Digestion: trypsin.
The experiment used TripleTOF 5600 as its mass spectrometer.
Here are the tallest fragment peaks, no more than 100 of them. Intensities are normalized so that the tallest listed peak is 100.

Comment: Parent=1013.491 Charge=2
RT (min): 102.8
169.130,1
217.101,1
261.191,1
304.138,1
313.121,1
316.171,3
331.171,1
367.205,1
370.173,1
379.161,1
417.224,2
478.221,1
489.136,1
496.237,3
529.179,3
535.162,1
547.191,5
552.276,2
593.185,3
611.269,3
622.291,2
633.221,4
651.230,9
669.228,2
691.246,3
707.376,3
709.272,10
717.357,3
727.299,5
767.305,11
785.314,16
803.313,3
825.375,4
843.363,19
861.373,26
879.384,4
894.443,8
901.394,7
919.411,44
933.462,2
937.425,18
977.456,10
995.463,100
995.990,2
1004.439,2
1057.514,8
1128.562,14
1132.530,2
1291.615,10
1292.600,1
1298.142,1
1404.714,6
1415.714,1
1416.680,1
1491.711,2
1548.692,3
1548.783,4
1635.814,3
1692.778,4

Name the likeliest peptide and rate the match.
1. FSVGSGSLYAYGILDEGYK [very strong, 99%]

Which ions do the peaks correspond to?
y4 at 496.237; y5 at 611.269; y8 at 894.443; y9 at 1057.514; y10 at 1128.562; y11 at 1291.615; y12 at 1404.714; y13 at 1491.711; y14 at 1548.783; y15 at 1635.814; y16 at 1692.778; b5 at 478.221; b7 at 622.291; b11 at 1132.530; b14 at 1415.714; b2-H2O at 217.101; b3-H2O at 316.171; b8-H2O at 717.357

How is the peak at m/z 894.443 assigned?
The ion at m/z 894.443 is y8, corresponding to the last 8 residues (GILDEGYK), charge 1+.

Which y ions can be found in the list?
y4, y5, y8, y9, y10, y11, y12, y13, y14, y15 and y16.

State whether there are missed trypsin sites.
Missed sites: 0.

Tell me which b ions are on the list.
b5, b7, b11 and b14.